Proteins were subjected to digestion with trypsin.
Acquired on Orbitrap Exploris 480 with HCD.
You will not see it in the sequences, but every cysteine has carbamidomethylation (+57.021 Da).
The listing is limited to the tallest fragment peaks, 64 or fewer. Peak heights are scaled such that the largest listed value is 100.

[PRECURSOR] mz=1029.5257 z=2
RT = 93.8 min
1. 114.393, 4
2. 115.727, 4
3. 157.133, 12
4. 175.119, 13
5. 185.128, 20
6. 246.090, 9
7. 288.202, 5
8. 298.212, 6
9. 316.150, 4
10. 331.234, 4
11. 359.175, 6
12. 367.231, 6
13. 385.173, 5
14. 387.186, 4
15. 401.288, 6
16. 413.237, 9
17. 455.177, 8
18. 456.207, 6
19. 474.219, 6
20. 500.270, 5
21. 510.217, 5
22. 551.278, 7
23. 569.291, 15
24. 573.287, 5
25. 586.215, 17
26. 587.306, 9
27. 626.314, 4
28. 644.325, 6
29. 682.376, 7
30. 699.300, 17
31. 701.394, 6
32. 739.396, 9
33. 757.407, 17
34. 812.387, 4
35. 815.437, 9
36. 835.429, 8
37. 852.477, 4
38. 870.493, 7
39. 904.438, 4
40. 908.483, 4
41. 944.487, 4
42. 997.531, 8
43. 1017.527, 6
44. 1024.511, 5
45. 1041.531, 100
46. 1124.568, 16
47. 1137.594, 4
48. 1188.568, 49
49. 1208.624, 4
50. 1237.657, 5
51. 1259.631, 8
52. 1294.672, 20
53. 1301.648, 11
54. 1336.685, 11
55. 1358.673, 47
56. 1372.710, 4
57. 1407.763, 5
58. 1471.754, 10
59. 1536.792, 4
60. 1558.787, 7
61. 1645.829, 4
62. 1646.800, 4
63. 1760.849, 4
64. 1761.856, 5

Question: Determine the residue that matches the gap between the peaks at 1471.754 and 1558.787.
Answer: The peaks are 87.033 apart, matching serine (S) with residue mass 87.032.

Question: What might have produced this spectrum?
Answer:
* AIIDSSLGIM(+15.99)PENNGEIIR - confident, 99%

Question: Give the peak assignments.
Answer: 157.13 a2, 175.12 y1, 185.13 b2, 288.20 y2, 298.21 b3, 316.15 internal IDS, 401.29 y3, 413.24 b4, 500.27 b5, 569.29 b6-H2O, 587.31 b6, 682.38 b7-H2O, 701.39 y6, 739.40 b8-H2O, 757.41 b8, 815.44 y7, 852.48 b9-H2O, 870.49 b9, 944.49 y8, 997.53 precursor-CH4SO 2+, 1017.53 b10, 1024.51 y9-NH3, 1041.53 y9, 1124.57 y10-CH4SO, 1188.57 y10, 1237.66 y11-CH4SO, 1294.67 y12-CH4SO, 1301.65 y11, 1358.67 y12, 1407.76 y13-CH4SO, 1471.75 y13, 1558.79 y14, 1645.83 y15, 1760.85 y16, 1761.86 y16 isotope

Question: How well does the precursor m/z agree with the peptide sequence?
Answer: The error is -4.6 ppm relative to the theoretical m/z of 1029.5304.

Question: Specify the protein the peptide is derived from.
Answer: Ribosome-recycling factor (frr, A0A6N2VAX6, Bacteroides intestinalis), residues 83 to 101.

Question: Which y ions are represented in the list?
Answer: y1, y2, y3, y6, y7, y8, y9, y10, y11, y12, y13, y14, y15 and y16.

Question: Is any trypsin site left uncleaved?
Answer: No missed cleavages.